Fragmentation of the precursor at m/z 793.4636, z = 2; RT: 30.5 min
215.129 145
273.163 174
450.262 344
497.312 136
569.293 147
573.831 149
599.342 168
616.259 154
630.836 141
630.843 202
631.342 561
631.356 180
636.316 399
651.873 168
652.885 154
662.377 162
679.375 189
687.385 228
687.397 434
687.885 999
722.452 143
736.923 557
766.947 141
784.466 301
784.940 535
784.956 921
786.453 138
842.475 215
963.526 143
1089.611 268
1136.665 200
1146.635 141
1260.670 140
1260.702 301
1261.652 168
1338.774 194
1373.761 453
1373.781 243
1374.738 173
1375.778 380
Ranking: unknown
Neutral mass: 1584.913 Da

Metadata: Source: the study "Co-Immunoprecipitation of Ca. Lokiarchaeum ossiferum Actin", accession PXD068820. Origin (species): Candidatus Lokiarchaeum ossiferum. Sample details: material: formaldehyde-crosslinked cell lysate; treatment: IgG beads (control); extract: immunoprecipitation, on-bead digest. The protease used was trypsin. Spectrometer: timsTOF HT.